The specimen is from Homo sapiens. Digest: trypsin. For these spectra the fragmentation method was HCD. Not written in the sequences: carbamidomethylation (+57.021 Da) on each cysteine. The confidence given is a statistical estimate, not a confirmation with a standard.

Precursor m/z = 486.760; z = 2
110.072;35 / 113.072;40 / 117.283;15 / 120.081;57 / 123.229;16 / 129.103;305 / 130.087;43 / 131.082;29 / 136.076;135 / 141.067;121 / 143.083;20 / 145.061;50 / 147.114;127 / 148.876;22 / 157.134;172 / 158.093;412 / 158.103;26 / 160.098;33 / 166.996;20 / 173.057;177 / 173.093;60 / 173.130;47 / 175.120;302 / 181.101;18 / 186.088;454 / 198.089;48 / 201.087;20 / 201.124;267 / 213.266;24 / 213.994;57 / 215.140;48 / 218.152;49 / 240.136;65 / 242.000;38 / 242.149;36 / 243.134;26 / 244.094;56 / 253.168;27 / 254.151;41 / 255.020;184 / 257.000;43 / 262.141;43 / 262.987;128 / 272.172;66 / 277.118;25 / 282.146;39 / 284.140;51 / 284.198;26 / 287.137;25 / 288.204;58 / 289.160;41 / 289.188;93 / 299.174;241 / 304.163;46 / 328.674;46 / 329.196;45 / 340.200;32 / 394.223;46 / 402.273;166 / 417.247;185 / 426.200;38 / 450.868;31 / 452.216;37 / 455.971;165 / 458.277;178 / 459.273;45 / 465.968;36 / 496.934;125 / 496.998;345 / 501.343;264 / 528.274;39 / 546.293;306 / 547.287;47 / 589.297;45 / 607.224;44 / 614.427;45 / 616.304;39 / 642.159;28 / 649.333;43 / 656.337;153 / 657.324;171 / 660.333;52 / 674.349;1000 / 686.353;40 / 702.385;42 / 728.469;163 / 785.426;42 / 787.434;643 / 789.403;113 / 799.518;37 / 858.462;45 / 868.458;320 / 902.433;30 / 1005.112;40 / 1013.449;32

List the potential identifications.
{"NAIQEIQ[+0.9840]R": 0.99}

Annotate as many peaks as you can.
y1 175.12
y2 304.16
y3 417.25
y4 546.29
y5 674.35
y6 787.43
y6++ 394.22
b2 186.09
b3 299.17
y2-NH3 287.14
y5-H2O 656.34
y5-NH3 657.32
y5-H2O++ 328.67
b3-NH3 282.15
a2 158.09
internal-EI-CO 215.14
internal-IQ 242.15
internal-EI 243.13

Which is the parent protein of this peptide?
Cullin-3 (CUL3, Q13618), residues 39 to 46.

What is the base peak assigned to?
At m/z 674.349: y5, corresponding to the last 5 residues (QEIQR), charge 1+.